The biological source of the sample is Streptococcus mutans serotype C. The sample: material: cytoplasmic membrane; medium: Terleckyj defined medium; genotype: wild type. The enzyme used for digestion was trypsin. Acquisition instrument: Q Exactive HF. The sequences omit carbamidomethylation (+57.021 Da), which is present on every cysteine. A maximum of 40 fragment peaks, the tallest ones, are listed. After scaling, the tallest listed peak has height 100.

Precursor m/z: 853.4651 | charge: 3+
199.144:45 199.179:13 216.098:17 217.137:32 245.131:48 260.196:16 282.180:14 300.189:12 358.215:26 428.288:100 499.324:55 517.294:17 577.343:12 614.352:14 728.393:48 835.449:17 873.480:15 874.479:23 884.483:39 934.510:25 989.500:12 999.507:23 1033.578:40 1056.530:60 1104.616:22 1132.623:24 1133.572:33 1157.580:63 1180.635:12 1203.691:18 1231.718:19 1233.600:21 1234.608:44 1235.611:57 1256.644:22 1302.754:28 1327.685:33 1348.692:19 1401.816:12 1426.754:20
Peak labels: 428.288 is y4, 1157.580 is y12, 1056.530 is y11, 499.324 is y5, 728.393 is y7, 199.144 is b2, 1033.578 is b10, 884.483 is y9, 1327.685 is y14, 1302.754 is b13, 999.507 is y10, 1256.644 is y13, 1426.754 is y15, 1231.718 is b12, 517.294 is b10^2+, 216.098 is internal TN, 260.196 is y2, 282.180 is b3-18, 614.352 is y6, 1401.816 is b14, 300.189 is b3, 1180.635 is y24^2+
Peptide call: VVTNLQALGHVVAVTGDGVNDAPALK (fairly high, 90%)
PTMs: none; Formula: C112H188N32O36; Calculated monoisotopic mass: 2557.3864 Da; Matched intensity: 61%; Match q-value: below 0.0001; From protein: Cation-transporting P-type ATPase (IGS65_000915, A0AAX1K2Q8); Position in protein: 641-666; Precursor neutral mass: 2557.373 Da; Order not fixed by the main ion series: N4-H10, G18-V19, P23-A24, L25-K26